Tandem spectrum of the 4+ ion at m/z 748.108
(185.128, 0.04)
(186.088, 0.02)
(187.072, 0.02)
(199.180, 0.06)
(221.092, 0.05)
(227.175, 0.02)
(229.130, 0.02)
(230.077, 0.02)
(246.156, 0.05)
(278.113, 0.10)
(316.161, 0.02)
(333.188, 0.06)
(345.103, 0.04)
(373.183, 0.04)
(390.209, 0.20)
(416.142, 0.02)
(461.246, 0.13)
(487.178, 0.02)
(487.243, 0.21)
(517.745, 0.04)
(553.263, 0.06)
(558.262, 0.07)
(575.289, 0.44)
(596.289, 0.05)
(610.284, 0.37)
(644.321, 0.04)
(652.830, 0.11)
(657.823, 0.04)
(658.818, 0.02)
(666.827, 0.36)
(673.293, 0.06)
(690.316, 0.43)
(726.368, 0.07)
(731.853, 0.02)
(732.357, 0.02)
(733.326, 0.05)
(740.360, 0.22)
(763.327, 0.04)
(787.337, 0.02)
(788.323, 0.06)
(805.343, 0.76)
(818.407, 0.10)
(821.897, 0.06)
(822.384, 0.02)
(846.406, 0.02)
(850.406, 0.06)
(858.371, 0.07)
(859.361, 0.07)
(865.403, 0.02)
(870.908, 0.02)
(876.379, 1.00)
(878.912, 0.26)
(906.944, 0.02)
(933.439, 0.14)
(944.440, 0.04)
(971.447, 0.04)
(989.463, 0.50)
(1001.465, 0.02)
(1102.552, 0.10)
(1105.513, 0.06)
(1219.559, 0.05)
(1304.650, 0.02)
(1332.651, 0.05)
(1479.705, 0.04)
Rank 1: GLC(cam)RPPHDTANLFYGGMLLADDNAGSAR [0.99]
Mods: carbamidomethylation on C3 | Calculated monoisotopic mass: 2988.3971 Da | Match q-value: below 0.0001 | Protein: Flagellum targeting protein kharon1 (LMXM_36_5850, E9AU20) | Residues: 338-365 | Protein's organism: Leishmania mexicana | Measured neutral mass: 2988.403 Da | Residues whose order the peaks leave open: G1-R4, P5-H7, A27-R28
Fragment matches: 185.128: internal-LA, 186.088: internal-AN, 187.072: internal-AD, 199.180: internal-LL-CO, 221.092: internal-YG, 227.175: internal-LL, 229.130: y2-NH3, 230.077: internal-DN, 246.156: y2, 278.113: internal-YGG, 316.161: y3-NH3, 333.188: y3, 345.103: internal-DDN, 373.183: y4-NH3, 390.209: y4, 416.142: internal-ADDN, 461.246: y5, 487.243: b4, 517.745: b9²⁺, 553.263: b10²⁺, 558.262: y6-NH3, 575.289: y6, 610.284: b11²⁺, 657.823: b12-H2O²⁺, 666.827: b12²⁺, 673.293: y7-NH3, 690.316: y7, 731.853: b13-NH3²⁺, 732.357: b13-NH3²⁺ iso1, 740.360: b13²⁺, 787.337: y8-H2O, 788.323: y8-NH3, 805.343: y8, 818.407: b7, 821.897: b14²⁺, 850.406: b15²⁺, 858.371: y9-H2O, 859.361: y9-NH3, 876.379: y9, 878.912: b16²⁺, 933.439: b8, 944.440: b17²⁺, 971.447: y10-H2O, 989.463: y10, 1102.552: y11, 1105.513: b10, 1219.559: b11, 1304.650: a12, 1332.651: b12, 1479.705: b13

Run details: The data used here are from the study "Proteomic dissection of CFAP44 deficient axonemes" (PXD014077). Sample species: Leishmania mexicana MHOM/GT/2001/U1103. Promastigotes extracted with 1% octylglucoside, then 1M NaCl; flagellar skeletons purified by sucrose gradient centrifugation; FASP tryptic digestion; LC-MS/MS on Q Exactive; label-free quantitation (SINQ). Sample conditions: strain: MHOM/GT/2001/U1103 Cas9 T7; material: flagellar skeletons (axonemes) of promastigotes; genotype: parental (Cas9 T7); extract: detergent- and salt-insoluble flagellar skeleton fraction. Proteins were proteolysed with trypsin. Acquired on Q Exactive with HCD.